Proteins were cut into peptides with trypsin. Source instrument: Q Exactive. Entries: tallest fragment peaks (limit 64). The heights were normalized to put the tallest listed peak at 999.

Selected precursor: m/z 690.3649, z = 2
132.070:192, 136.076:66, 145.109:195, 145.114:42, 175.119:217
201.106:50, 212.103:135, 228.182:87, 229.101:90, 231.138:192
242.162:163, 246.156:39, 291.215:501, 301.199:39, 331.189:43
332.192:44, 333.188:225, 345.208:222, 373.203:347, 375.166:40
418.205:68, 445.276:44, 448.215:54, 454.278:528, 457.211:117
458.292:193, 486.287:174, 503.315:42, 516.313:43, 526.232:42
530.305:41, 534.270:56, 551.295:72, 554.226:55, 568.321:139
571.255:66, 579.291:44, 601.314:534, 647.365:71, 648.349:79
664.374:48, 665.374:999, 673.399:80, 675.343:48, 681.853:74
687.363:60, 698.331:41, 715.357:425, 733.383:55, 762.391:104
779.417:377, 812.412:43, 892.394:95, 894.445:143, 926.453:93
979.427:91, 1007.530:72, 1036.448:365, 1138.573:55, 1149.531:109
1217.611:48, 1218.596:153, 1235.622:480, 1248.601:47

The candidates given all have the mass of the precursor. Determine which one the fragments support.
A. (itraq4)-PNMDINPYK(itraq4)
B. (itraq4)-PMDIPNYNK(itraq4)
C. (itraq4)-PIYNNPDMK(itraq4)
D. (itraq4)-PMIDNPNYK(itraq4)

The answer is D. Matches among the b and y ions: 8 for A, 9 for B, 3 for C and 16 for D.

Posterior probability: 0.99
Interpreted peaks: Imm-Y 136.076 | whole tag 145.109 | internal NP 212.103 | b1 242.162 | y1 291.215 | y4++ 333.188 | a2 345.208 | b2 373.203 | internal PNY 375.166 | y2 454.278 | a3 458.292 | b3 486.287 | y3-NH3 551.295 | y3 568.321 | b4 601.314 | y4-H2O 647.365 | y4-NH3 648.349 | y4 665.374 | parent-NH3++ 681.853 | a5 687.363 | b5-NH3 698.331 | b5 715.357 | y5-NH3 762.391 | y5 779.417 | b6 812.412 | y6 894.445 | b7 926.453 | y7 1007.530 | y8 1138.573